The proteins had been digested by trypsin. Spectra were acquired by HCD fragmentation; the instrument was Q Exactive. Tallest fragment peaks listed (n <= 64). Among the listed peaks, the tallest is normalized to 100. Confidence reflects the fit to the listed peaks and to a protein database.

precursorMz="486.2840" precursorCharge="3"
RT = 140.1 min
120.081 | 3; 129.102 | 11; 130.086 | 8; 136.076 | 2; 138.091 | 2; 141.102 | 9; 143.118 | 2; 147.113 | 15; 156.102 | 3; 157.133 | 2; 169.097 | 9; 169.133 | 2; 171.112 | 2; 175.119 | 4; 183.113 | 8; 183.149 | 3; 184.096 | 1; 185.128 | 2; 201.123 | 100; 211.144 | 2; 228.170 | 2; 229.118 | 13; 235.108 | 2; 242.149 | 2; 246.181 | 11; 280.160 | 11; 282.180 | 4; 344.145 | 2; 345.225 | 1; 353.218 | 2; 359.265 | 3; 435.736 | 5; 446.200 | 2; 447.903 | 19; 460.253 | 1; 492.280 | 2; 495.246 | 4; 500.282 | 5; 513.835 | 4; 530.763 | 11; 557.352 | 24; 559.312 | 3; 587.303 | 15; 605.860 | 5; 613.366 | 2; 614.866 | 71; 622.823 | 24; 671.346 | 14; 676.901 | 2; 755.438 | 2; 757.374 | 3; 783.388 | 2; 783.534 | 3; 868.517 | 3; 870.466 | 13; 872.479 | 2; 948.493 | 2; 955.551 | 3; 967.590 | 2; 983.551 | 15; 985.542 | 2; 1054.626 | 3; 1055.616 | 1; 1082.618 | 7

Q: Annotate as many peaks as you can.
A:
  147.11 y1+
  246.18 y2+
  359.27 y3+
  783.53 y7+
  513.84 y9++
  557.35 y10++
  614.87 y11++
  229.12 b2+
  344.15 b3+
  129.10 y1-H2O+
  130.09 y1-NH3+
  228.17 y2-H2O+
  605.86 y11-H2O++
  201.12 a2+
  446.20 internal-DSSR

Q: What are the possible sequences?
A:
#1 DLDSSRPTLLLVK - 99%